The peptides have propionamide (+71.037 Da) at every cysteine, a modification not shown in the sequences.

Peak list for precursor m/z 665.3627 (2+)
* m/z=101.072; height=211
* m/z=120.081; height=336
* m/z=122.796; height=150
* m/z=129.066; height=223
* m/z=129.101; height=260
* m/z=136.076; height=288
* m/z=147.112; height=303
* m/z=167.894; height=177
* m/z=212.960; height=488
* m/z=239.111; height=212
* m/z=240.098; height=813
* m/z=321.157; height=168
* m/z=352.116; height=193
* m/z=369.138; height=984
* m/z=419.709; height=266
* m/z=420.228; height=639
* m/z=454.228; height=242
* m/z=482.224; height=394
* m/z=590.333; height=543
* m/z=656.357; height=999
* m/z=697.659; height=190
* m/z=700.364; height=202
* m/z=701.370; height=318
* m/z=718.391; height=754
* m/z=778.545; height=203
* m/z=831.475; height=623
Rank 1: QQELIQGICVK [0.99]
Mods: only the fixed ones; Elemental formula: C57H100N16O18S; Monoisotopic mass: 1328.7122 Da; Precursor mass error: -1.0 ppm; Backbone bonds with an ion: 5 of 10; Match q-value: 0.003; Source protein: Sideroflexin-2 (SFXN2, Q5EA43); Protein positions: 197-207; Taxon: Bos taurus; Observed mass: 1328.711 Da
Assigned peaks: 101.07 is a1, 129.10 is y1-H2O, 147.11 is y1, 239.11 is b2-H2O, 240.10 is b2-NH3, 369.14 is b3-NH3, 420.23 is y3, 482.22 is b4-NH3, 590.33 is y5, 656.36 is prec-H2O++, 701.37 is y6-NH3, 718.39 is y6, 831.48 is y7

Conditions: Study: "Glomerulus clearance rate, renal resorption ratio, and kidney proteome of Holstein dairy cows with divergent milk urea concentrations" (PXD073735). Sample species: Bos taurus. The sample: strain: German Holstein; material: kidney cortex and medulla; medium: total mixed ration, 15% crude protein. Cleavage enzyme: trypsin. Recorded on Q Exactive HF.